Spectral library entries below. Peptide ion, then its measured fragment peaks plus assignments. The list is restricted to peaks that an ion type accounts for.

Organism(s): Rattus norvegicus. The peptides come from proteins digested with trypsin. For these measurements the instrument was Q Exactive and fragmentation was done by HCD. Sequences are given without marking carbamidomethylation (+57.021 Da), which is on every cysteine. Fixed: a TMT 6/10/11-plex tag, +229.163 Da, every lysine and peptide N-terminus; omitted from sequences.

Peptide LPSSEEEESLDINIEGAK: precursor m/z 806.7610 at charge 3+
[504.334,100] "y3"
[633.376,96] "y4"
[230.170,49] "intact tag"
[343.254,48] "b1"
[376.276,48] "y1"
[872.456,46] "b6"
[743.413,43] "b5"
[102.055,41] "Imm-E"
[860.504,35] "y6"
[1001.498,34] "b7"
[1446.686,30] "b11 13C"
[259.092,30] "int. EE"
[201.123,28] "int. SL"
[1131.543,23] "b8 13C"
[1130.542,23] "b8"
[746.460,23] "y5"
[1199.563,23] "b9-18"
[447.313,22] "y2"
[1445.684,21] "b11"
[241.082,18] "int. EE-18"
[316.150,18] "int. SLD"
[615.368,17] "y4-18"
[200.139,17] "int. IN-28"
[1218.576,16] "b9 13C"
[614.371,15] "b4"
[228.134,15] "int. IN"
[527.339,14] "b3"
[173.128,13] "int. SL-28"
[315.259,12] "a1"
[1217.574,12] "b9"
[229.118,10] "int. LD"
[1088.615,7] "y8"
[343.161,7] "int. DIN"
[843.479,6] "y6-17"
ID confidence: 0.99

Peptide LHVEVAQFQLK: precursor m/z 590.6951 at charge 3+
[354.716,100] "b4(2+)"
[376.276,69] "y1"
[480.313,65] "b2"
[489.359,51] "y2"
[404.250,48] "b5(2+)"
[708.423,42] "b4"
[120.081,38] "Imm-F"
[230.170,37] "intact tag"
[617.417,26] "y3"
[764.487,25] "y4"
[878.530,21] "b6"
[240.660,21] "b2(2+)"
[290.194,21] "b3(2+)"
[600.392,18] "y3-17"
[807.491,18] "b5"
[579.381,18] "b3"
[439.768,16] "b6(2+)"
[101.071,16] "Imm-Q"
[343.254,12] "b1"
[1006.587,9] "b7"
[276.134,8] "int. QF"
[110.072,7] "Imm-H"
ID confidence: 0.99

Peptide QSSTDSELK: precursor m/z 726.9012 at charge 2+
[230.170,100] "intact tag"
[376.275,50] "y1"
[705.434,42] "y4"
[748.367,39] "b5"
[489.360,24] "y2"
[358.229,24] "b1"
[964.437,19] "b7"
[1095.563,17] "y8"
[718.388,13] "precursor-17(2+)"
[532.292,11] "b3"
[717.898,6] "precursor-18(2+)"
[820.458,6] "y5"
ID confidence: 0.99